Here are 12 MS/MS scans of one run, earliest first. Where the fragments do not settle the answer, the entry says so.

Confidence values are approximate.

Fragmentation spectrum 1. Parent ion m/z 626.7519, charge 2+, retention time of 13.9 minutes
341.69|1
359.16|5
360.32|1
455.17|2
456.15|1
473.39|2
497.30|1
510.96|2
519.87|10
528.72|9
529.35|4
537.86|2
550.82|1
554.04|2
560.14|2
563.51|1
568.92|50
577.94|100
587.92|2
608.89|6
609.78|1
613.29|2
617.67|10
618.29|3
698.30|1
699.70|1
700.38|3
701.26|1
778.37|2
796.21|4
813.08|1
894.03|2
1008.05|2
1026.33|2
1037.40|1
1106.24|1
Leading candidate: KSGSIS(ph)SS(ph)PSR
Confidence: 40%
Alternatives: KSGSISS(ph)S(ph)PSR (confidence 25%); KSGS(ph)ISSS(ph)PSR (confidence 10%); KSGSIS(ph)S(ph)SPSR (confidence 10%)
Organism: Mus musculus
Labelled peaks for the leading candidate: y3 = 359.16 | b5-H2O = 455.17 | precursor-H3PO4^2 = 577.94 | precursor-H2O^2 = 617.67 | b8-H3PO4 = 796.21 | y10-H3PO4 = 1026.33

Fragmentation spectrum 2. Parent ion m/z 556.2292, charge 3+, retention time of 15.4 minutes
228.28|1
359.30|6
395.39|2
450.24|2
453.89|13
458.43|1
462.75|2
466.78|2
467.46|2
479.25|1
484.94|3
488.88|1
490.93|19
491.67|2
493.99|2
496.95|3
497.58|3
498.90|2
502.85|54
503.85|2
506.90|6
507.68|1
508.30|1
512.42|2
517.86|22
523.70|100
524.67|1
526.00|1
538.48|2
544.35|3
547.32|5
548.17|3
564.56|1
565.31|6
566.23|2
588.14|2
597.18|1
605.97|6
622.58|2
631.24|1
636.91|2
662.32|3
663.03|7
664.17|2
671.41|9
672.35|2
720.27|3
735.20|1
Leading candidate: no confident match

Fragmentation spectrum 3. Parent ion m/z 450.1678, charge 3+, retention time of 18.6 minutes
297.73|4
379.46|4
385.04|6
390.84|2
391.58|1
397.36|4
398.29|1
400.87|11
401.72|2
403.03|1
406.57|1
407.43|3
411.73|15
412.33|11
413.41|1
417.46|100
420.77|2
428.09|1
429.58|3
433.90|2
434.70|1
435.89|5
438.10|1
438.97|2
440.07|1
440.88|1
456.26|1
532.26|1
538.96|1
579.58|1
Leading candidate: none found

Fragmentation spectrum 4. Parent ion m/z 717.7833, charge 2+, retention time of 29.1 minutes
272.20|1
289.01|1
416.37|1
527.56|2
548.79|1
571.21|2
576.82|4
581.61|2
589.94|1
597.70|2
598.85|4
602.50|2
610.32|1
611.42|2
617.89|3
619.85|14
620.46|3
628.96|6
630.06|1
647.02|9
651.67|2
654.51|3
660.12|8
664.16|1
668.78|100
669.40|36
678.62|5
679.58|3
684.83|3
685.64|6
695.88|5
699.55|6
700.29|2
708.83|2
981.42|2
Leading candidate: unidentified

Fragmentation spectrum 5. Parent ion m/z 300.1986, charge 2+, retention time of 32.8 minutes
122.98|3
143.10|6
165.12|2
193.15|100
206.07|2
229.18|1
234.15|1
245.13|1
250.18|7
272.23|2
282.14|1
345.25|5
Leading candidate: unassigned

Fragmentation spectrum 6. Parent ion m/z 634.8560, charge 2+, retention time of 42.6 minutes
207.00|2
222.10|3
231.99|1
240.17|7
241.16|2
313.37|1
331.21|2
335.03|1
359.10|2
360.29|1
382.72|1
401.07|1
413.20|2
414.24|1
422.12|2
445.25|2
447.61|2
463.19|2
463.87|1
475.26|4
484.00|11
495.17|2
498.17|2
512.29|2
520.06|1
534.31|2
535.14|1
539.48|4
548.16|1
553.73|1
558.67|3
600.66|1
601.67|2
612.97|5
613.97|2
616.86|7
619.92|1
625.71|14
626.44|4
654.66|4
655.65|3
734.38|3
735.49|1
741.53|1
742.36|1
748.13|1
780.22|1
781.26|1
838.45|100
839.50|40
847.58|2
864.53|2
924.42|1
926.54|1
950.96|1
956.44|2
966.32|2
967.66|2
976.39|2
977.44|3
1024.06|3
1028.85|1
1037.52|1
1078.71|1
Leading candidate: unknown

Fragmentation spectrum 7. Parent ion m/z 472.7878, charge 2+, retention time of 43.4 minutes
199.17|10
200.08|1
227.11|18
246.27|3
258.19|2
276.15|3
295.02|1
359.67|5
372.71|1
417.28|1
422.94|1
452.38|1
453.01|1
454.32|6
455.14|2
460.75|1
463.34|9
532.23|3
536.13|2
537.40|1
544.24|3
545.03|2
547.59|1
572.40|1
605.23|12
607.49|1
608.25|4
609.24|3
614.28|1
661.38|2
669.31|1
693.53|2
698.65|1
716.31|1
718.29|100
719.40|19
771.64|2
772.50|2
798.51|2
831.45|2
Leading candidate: LLIESLEK
Confidence: 80%
Labelled peaks: a2 = 199.17 | b2 = 227.11 | y2 = 276.15 | y6^2 = 359.67 | y5 = 605.23 | y6 = 718.29 | y6 isotope = 719.40 | y7 = 831.45

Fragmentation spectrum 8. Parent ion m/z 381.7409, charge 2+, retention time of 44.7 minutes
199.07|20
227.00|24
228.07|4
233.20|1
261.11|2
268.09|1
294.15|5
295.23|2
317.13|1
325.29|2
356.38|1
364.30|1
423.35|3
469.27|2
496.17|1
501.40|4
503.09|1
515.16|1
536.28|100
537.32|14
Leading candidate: ILSSKSK
Confidence: 30%
Labelled peaks: a2 = 199.07 | b2 = 227.00 | a5 = 501.40 | y5 = 536.28 | y5 isotope = 537.32

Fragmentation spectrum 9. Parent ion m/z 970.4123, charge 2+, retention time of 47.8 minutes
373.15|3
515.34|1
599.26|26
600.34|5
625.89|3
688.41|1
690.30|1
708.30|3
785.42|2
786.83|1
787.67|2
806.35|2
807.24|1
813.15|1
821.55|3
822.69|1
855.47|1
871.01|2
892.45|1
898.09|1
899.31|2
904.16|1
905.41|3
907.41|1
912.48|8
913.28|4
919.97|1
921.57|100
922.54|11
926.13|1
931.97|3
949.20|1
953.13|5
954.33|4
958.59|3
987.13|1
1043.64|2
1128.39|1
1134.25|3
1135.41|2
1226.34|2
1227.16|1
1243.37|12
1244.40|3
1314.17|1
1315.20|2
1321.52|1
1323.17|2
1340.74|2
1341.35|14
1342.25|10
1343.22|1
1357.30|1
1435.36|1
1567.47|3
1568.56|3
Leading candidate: SIS(ph)HDSVFC(cam)LDPEPEK
Confidence: 65%
Alternatives: S(ph)ISHDSVFC(cam)LDPEPEK (confidence 30%); SISHDS(ph)VFC(cam)LDPEPEK (confidence 5%)
Organism: Mus musculus
Labelled peaks for the leading candidate: y3 = 373.15 | y5 = 599.26 | y5 isotope = 600.34 | b7-H3PO4 = 708.30 | b7 = 806.35 | b7 isotope = 807.24 | y14-H3PO4^2 = 821.55 | precursor-H3PO4^2 = 921.57 | b8 = 953.13 | b8 isotope = 954.33 | b10-H3PO4 = 1128.39 | y9 = 1134.25 | y9 isotope = 1135.41 | b11-H3PO4 = 1243.37 | b11-H3PO4 isotope = 1244.40 | b11 = 1341.35 | b11 isotope = 1342.25 | b13 = 1567.47 | b13 isotope = 1568.56

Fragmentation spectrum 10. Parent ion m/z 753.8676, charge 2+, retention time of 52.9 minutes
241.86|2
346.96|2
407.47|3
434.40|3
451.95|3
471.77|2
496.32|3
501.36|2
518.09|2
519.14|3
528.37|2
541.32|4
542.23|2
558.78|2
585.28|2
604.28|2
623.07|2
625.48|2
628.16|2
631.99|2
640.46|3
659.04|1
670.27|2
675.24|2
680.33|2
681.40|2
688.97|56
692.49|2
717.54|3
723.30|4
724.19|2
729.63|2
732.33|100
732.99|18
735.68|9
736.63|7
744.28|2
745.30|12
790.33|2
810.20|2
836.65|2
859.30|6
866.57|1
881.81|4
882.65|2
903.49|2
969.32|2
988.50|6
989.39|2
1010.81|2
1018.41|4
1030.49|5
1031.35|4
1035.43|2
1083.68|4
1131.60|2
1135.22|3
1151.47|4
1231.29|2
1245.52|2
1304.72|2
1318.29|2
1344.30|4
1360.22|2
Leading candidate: none found

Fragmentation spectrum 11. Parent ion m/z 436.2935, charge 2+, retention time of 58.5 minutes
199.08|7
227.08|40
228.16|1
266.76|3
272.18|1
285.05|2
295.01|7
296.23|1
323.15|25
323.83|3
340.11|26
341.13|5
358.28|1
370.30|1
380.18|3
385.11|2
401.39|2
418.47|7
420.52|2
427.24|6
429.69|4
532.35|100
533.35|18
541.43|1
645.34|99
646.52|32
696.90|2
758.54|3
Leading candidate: LLLPLFR
Confidence: 65%
Labelled peaks: a2 = 199.08 | b2 = 227.08 | y4^2 = 266.76 | y5^2 or b3-NH3 = 323.15 | b3 = 340.11 | precursor-H2O^2 = 427.24 | y4 = 532.35 | y4 isotope = 533.35 | y5 = 645.34 | y5 isotope = 646.52 | y6 = 758.54

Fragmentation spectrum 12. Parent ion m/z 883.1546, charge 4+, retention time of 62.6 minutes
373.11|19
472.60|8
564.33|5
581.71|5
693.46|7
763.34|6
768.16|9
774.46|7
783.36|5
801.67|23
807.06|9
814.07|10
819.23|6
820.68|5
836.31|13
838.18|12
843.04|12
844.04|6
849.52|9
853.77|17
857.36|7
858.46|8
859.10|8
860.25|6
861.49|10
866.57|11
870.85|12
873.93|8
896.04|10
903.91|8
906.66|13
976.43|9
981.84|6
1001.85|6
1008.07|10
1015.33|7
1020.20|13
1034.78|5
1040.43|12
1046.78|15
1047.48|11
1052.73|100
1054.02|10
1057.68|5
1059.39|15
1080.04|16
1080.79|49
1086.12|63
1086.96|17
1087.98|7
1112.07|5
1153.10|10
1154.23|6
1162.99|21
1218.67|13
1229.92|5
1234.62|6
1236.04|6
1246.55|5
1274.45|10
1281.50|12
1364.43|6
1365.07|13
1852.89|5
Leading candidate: not identified

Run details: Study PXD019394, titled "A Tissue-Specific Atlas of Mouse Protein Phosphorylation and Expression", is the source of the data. Taxonomy: Mus musculus. Tissue protein extracts separated by SDS-PAGE (65 µg), gel slices digested in-gel with trypsin; phosphopeptides enriched by SCX fractionation and IMAC; LC-MS/MS on LTQ-Velos-Orbitrap. Sample details: run type: fraction series; material: testis; extract: phosphopeptides, SCX-IMAC enrichment; fraction: 7. The protein sample was treated with trypsin for digestion. Which fragmentation method? CID. Fragment masses are of low resolution, good to about 0.5 m/z.